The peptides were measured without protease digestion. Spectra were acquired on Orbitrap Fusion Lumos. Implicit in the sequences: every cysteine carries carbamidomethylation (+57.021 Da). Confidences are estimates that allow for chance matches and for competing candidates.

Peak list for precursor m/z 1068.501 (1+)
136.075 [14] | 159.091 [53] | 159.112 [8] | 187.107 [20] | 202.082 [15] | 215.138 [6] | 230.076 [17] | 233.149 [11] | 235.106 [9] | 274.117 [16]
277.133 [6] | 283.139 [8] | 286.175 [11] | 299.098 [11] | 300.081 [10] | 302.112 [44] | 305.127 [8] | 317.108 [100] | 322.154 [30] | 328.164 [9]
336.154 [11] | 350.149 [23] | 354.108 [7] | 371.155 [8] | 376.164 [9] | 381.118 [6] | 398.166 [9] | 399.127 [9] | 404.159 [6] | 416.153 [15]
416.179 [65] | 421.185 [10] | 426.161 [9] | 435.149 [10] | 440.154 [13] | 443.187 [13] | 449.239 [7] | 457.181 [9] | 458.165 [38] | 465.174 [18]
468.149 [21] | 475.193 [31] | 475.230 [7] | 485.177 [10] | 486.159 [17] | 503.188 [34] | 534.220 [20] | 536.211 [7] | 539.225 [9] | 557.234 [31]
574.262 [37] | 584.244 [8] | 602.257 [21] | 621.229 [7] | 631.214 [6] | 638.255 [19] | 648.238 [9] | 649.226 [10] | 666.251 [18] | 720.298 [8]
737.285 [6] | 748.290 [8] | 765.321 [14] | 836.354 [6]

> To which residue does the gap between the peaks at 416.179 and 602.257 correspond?
Taking the difference yields 186.078, in agreement with tryptophan (W), residue mass 186.079.

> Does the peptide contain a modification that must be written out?
No, none.

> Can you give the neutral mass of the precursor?
Subtract 1.00728 from the m/z and multiply the result by 1: 1067.494 Da.

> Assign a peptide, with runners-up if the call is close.
VSNDWYATL - confident

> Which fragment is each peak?
233.149 is y2, 187.107 is b2, 416.179 is b4, 602.257 is b5, 765.321 is b6, 836.354 is b7, 215.138 is y2-H2O, 286.175 is y3-H2O, 449.239 is y4-H2O, 398.166 is b4-H2O, 584.244 is b5-H2O, 748.290 is b6-NH3, 159.112 is a2, 574.262 is a5, 299.098 is int. SND-H2O, 317.108 is int. SND, 336.154 is int. YAT, 416.153 is int. NDW, 421.185 is int. WYA, 465.174 is int. DWY, 503.188 is int. SNDW, 536.211 is int. DWYA, 136.075 is Y immonium, 159.091 is W immonium

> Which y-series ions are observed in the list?
y2.

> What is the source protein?
Forkhead box protein J3 (FOXJ3, Q9UPW0, Homo sapiens), residues 452 to 460.

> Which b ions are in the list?
b2, b4, b5, b6 and b7.

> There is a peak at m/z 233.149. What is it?
Peak at m/z 233.149, assigned y2: the last 2 residues (TL), charge 1+.